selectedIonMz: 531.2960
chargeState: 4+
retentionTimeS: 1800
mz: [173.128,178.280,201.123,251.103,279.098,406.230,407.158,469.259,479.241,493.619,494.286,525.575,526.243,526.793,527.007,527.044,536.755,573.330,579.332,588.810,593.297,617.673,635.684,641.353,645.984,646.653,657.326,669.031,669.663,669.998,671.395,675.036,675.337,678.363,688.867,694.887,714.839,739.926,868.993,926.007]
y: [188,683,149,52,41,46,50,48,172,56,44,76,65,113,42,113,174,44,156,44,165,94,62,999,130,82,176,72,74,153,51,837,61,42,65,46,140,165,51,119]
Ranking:
#1 VTADSGIHARPATVLVQTASK | 0.90
Modified residues: none | Calculated mass: 2121.1542 Da | Intensity explained: 54% | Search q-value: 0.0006 | Source protein: Phosphocarrier protein HPr (ptsH, P08877) | Protein positions: 8-28 | Species: Bacillus subtilis
What each peak is: 173.128 [a2], 201.123 [b2], 406.230 [y4], 493.619 [y14+++], 526.793 [prec-H2O++++], 527.044 [prec-NH3++++], 579.332 [y17+++], 588.810 [b12++], 617.673 [y18+++], 641.353 [y19+++], 671.395 [y13++], 675.036 [y20+++], 688.867 [b14++], 739.926 [y14++], 926.007 [y18++]

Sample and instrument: This one is from Bacillus subtilis subsp. subtilis str. 168. Cells crosslinked in suspension with DSSO, lysed; soluble proteome fractionated by protein SEC into pools; tryptic digestion; crosslinked peptides enriched by SCX and separated by peptide SEC; Orbitrap Fusion Lumos or Q Exactive HF LC-MS/MS. The sample: strain: 168; material: cells, soluble proteome; treatment: in-cell crosslinking with DSSO; extract: crosslinked peptides enriched by cation exchange and size exclusion chromatography. Proteolytic enzyme: trypsin. The measurements were made on Orbitrap Fusion Lumos.